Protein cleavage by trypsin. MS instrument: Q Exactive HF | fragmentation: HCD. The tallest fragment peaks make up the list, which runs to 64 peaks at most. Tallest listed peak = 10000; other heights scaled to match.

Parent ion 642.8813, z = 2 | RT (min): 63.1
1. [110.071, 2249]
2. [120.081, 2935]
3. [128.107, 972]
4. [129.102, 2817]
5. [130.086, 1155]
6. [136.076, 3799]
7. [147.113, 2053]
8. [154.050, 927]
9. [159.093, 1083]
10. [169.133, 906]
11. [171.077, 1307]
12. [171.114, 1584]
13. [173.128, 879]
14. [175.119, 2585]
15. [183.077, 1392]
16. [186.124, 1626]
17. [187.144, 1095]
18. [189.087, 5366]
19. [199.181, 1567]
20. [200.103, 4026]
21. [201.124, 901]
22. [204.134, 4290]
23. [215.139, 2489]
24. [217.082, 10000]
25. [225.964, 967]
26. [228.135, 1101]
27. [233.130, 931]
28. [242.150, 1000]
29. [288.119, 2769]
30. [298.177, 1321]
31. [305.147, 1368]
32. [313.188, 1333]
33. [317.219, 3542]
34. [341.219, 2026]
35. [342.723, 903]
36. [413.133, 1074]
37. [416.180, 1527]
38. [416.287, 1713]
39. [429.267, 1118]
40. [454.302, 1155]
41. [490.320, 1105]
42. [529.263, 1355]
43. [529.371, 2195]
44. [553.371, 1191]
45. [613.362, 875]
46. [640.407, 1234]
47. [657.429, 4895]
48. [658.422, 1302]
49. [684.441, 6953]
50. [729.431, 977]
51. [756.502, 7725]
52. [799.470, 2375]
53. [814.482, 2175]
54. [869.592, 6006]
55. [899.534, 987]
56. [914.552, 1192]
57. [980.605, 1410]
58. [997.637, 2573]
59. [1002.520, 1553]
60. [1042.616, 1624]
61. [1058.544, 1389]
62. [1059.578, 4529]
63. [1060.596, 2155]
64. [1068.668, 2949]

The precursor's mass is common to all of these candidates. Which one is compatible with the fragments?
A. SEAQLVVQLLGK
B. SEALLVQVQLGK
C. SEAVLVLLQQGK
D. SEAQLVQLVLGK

Which one? D, SEAQLVQLVLGK. Matched b and y ions per candidate: 12 for A, 8 for B, 6 for C and 14 for D.

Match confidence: firm, 99%
Explained peaks: y(1)-H2O (129.102); y(1)-NH3 (130.086); y(1) (147.113); internal LG (171.114); y(2)-H2O (186.124); a(2) (189.087); internal AQ (200.103); y(2) (204.134); b(2) (217.082); internal VQ (228.135); internal QL (242.150); b(3) (288.119); internal AQL (313.188); y(3) (317.219); internal QLV (341.219); b(4) (416.180); y(4) (416.287); internal LVQL (454.302); b(5) (529.263); y(5) (529.371); y(6)-NH3 (640.407); y(6) (657.429); y(7) (756.502); y(8) (869.592); y(9)-NH3 (980.605); y(9) (997.637); y(10) (1068.668)